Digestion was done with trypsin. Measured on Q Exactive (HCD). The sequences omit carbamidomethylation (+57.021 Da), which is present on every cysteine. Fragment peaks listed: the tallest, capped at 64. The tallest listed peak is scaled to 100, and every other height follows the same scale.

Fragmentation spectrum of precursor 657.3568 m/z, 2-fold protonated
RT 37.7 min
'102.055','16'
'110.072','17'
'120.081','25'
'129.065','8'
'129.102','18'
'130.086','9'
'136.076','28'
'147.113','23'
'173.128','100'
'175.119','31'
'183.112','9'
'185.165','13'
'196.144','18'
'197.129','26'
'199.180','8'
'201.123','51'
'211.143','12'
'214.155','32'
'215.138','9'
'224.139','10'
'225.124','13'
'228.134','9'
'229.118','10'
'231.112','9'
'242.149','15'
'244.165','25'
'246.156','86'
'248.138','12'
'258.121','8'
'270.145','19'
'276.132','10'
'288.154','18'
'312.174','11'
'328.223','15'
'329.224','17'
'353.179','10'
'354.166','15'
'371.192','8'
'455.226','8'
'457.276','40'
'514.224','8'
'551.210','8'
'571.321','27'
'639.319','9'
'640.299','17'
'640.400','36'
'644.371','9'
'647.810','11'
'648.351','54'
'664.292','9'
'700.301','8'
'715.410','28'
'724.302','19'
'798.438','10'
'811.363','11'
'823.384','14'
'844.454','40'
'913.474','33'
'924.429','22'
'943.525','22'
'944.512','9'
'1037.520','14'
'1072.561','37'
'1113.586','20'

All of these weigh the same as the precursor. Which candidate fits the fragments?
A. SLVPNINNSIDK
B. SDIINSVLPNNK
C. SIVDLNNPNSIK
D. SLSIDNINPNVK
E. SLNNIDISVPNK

Candidate D, SLSIDNINPNVK. Matched b and y fragment ions: 3 for A, 1 for B, 3 for C, 8 for D and 4 for E.

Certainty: 99%
Peak assignments:
- y1-H2O, 129.102
- y1-NH3, 130.086
- y1, 147.113
- a2, 173.128
- b2-H2O, 183.112
- b2, 201.123
- b3-H2O, 270.145
- b3, 288.154
- y4, 457.276
- y5, 571.321
- precursor-H2O 2+, 648.351
- y7, 798.438
- y8, 913.474
- y10, 1113.586